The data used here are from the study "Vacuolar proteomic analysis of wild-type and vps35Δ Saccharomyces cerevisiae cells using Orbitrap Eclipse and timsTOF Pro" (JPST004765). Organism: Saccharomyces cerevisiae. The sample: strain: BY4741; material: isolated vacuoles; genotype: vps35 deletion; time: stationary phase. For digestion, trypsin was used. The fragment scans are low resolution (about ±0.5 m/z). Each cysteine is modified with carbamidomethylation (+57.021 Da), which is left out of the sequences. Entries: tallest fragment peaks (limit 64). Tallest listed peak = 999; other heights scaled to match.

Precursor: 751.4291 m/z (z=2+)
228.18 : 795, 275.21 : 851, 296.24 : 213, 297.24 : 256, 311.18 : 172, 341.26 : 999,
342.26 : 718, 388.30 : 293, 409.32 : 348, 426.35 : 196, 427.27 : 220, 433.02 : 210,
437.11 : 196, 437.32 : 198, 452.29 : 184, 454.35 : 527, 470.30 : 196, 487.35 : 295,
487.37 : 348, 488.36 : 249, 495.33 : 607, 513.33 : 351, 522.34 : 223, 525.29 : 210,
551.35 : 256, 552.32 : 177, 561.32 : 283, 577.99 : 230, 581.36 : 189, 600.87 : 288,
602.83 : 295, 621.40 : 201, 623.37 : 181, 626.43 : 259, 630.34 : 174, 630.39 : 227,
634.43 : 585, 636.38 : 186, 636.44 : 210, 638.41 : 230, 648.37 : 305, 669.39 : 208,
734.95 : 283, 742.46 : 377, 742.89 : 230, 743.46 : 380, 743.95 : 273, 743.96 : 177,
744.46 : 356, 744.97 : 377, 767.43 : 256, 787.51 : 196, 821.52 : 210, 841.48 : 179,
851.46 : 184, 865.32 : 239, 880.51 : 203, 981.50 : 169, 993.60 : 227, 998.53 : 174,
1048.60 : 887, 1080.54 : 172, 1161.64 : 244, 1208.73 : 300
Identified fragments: 341.26 b3, 1048.60 y8, 275.21 y2, 228.18 b2, 634.43 y5, 454.35 b4, 742.46 precursor-H2O++, 487.37 y4, 388.30 y3, 551.35 b5-NH3, 1161.64 y9, 437.32 b4-NH3, 426.35 a4, 470.30 y4-NH3, 581.36 y9++, 851.46 b7-NH3, 998.53 b8-NH3
Peptide: LNLLNNWFVIQK
P(correct): 99%
Other contenders: nothing close
Mods: none
Elemental formula: C72H112N18O17
Bonds covered: 7 of 11
From protein: Autophagy-related protein 14 (ATG14, P38270)
Position in protein: 159-170